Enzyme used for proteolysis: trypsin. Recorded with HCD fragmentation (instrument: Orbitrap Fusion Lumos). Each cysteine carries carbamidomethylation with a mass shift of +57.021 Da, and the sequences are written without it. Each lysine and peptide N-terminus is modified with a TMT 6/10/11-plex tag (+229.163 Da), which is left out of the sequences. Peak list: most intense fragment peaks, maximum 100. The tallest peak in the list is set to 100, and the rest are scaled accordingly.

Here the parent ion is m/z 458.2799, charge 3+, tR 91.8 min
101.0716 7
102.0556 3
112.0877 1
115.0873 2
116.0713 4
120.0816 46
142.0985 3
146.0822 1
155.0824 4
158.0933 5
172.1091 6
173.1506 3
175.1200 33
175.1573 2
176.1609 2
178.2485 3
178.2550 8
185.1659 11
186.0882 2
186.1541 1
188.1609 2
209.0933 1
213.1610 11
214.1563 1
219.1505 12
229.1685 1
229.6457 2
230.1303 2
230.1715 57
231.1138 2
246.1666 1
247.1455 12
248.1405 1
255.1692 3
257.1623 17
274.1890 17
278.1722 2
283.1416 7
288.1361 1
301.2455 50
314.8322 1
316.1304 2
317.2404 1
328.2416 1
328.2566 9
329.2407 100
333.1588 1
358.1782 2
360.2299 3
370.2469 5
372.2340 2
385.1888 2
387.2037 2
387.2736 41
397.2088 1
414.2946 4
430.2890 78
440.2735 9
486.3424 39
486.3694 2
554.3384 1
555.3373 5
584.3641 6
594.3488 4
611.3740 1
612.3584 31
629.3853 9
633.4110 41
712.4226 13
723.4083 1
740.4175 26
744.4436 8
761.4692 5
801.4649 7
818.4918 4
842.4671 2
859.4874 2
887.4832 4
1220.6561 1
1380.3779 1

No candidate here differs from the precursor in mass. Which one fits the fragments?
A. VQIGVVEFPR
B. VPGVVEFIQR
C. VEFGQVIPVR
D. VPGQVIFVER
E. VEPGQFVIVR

(E)

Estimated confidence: confident
Fragment annotation: {"101.07": "imm. Q", "102.06": "imm. E", "112.09": "imm. R-NH3", "120.08": "imm. F", "155.08": "int PG", "158.09": "y1-NH3", "175.12": "y1", "185.17": "int VI-CO", "186.09": "int GQ", "213.16": "int VI", "219.15": "int FV-CO", "230.17": "intact tag", "247.15": "int FV", "257.16": "y2-NH3", "274.19": "y2", "283.14": "int PGQ", "301.25": "a1", "329.24": "b1", "333.16": "int GQF", "360.23": "int FVI", "370.25": "y3-NH3", "387.27": "y3", "430.29": "a2", "440.27": "b2-H2O", "486.34": "y4", "555.34": "b3", "584.36": "a4", "594.35": "b4-H2O", "612.36": "b4", "633.41": "y5", "712.42": "a5", "740.42": "b5", "744.44": "y6-NH3", "761.47": "y6", "801.46": "y7-NH3", "818.49": "y7", "859.49": "a6", "887.48": "b6"}